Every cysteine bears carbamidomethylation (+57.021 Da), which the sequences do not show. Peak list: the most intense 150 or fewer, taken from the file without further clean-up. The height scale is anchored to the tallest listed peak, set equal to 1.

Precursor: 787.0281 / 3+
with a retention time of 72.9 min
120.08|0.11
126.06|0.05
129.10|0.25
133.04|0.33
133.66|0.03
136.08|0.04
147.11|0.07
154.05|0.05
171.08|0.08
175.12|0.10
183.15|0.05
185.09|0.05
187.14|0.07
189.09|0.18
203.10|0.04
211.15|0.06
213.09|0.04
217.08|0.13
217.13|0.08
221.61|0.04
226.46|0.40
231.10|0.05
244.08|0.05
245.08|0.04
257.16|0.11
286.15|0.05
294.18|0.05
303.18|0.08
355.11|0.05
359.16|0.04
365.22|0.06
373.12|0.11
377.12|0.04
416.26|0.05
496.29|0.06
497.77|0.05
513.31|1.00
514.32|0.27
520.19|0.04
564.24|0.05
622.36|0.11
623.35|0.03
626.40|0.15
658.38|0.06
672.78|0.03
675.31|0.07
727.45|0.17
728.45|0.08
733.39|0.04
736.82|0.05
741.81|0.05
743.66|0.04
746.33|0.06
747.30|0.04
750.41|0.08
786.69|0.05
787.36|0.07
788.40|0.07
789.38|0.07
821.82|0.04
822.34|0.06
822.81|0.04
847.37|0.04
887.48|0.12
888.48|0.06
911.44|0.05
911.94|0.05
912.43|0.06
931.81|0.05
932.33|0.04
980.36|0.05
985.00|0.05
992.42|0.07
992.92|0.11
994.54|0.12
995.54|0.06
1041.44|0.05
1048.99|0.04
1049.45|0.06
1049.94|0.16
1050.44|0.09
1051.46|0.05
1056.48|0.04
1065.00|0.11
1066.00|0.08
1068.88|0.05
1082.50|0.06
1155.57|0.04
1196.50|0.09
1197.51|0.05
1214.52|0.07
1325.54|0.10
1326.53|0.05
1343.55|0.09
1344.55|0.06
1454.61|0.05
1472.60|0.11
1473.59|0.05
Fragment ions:
- imm F, 120.08
- imm C(cam), 133.04
- imm Y, 136.08
- y1, 175.12
- int LP-28, 183.15
- a2, 203.10
- int LP, 211.15
- b2-18, 213.09
- b2, 231.10
- y5(2+), 257.16
- y3-17, 286.15
- y3, 303.18
- b3-18, 373.12
- y4, 416.26
- y5-17, 496.29
- y5, 513.31
- y5 iso1, 514.32
- b4-18, 520.19
- int RYED, 564.24
- y6, 626.40
- y7, 727.45
- y7 iso1, 728.45
- b11(2+), 736.82
- b6-18, 789.38
- y8, 887.48
- y8 iso1, 888.48
- y15(2+), 911.44
- y15(2+) iso1, 911.94
- y16(2+), 985.00
- y17-17(2+), 1056.48
- y17(2+), 1065.00
- b9-18, 1196.50
- b9-18 iso1, 1197.51
- b9, 1214.52
- b10-18, 1325.54
- b10-18 iso1, 1326.53
- b10, 1343.55
- b10 iso1, 1344.55
- b11-18, 1454.61
- b11, 1472.60
- b11 iso1, 1473.59
Candidates, best first:
1. ETCFLRYEDEECTLPIAGR (prob. 99%)
Monoisotopic mass: 2358.0620 Da | Precursor error: +0.2 ppm | Share of listed intensity explained: 52% | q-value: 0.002 | Source protein: Fibrillin-1 (FBN1, P35555) | Location: 956-974 | Taxon: Homo sapiens | Observed mass: 2358.062 Da | Specificity: one end was not made by the enzyme

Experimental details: Sample: Homo sapiens. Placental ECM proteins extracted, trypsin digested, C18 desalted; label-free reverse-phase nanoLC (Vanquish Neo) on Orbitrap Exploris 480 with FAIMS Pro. Recorded for this sample: material: decellularized placental extracellular matrix. Protease for the digest: trypsin. Analysis was carried out on Orbitrap Exploris 480.